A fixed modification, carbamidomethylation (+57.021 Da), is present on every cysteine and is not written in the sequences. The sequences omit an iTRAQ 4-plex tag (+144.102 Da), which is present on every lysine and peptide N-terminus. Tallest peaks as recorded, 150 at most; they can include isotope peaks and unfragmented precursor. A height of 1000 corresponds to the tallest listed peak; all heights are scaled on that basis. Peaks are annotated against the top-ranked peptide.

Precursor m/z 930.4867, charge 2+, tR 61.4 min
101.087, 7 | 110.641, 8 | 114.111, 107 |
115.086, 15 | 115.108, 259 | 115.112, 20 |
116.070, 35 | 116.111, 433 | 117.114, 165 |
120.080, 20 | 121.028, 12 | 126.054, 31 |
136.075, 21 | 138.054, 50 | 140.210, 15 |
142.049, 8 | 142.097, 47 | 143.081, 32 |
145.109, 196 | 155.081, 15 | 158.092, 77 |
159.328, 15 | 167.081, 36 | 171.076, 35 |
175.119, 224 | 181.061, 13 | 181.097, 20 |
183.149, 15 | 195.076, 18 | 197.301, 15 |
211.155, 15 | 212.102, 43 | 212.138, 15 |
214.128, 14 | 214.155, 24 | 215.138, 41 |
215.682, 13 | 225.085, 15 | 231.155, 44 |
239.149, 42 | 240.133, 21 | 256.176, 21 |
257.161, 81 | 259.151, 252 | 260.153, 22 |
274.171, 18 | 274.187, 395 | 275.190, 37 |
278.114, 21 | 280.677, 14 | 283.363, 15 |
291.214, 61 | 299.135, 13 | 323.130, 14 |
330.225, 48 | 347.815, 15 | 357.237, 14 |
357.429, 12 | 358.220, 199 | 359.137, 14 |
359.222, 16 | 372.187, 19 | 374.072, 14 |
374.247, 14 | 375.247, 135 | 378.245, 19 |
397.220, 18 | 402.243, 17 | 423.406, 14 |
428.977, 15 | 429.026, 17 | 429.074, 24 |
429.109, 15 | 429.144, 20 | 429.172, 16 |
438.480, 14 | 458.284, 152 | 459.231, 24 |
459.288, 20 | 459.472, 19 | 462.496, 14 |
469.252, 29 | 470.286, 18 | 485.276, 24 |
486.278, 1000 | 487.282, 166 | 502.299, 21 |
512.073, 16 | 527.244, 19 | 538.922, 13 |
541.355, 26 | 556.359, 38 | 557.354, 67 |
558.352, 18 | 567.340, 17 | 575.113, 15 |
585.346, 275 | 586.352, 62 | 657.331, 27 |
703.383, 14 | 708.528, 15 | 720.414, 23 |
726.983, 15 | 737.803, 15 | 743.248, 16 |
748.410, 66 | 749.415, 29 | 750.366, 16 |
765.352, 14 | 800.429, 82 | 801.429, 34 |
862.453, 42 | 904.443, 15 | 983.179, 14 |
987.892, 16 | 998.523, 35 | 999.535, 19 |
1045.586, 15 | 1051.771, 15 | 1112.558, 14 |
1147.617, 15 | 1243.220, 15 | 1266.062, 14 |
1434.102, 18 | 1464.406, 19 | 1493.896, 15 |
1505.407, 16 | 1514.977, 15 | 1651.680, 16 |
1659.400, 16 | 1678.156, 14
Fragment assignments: {"114.111": "reporter", "115.108": "reporter", "115.112": "reporter", "116.111": "reporter", "117.114": "reporter", "136.075": "Y immonium", "145.109": "whole tag", "158.092": "y1-NH3", "175.119": "y1", "212.102": "NP internal", "231.155": "a1", "256.176": "y2-H2O", "257.161": "y2-NH3", "259.151": "b1", "260.153": "b1 isotope", "274.187": "y2", "275.190": "y2 isotope", "278.114": "YN internal", "299.135": "PNS internal", "330.225": "a2", "358.220": "b2", "359.222": "b2 isotope", "372.187": "y3-NH3", "458.284": "a3", "459.288": "a3 isotope", "469.252": "b3-NH3", "485.276": "y4-NH3", "486.278": "b3", "487.282": "b3 isotope", "502.299": "y4", "527.244": "PNSLD internal", "557.354": "a4", "567.340": "b4-H2O", "585.346": "b4", "586.352": "b4 isotope", "720.414": "a5", "748.410": "b5", "749.415": "b5 isotope", "800.429": "y7", "801.429": "y7 isotope", "862.453": "b6", "998.523": "y9", "999.535": "y9 isotope", "1112.558": "y10"}
Interpretation: NVQVYNPTPNSLDVR
ID confidence: confident, 99%
Molecular formula: C78[13C]3H130N23[15N]O26 | Calculated mass: 1858.9659 Da | Explained intensity: 73% | Cleavages seen: 10 of 14 | Taxon: Homo sapiens

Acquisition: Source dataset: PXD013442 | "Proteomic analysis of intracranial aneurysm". Species: Homo sapiens. The sample: material: brain vessel tissue; groups in itraq mix: control and three intracranial aneurysm subgroups (pooled). The proteins were cleaved with trypsin. Fragmentation by HCD; spectra measured on LTQ Orbitrap.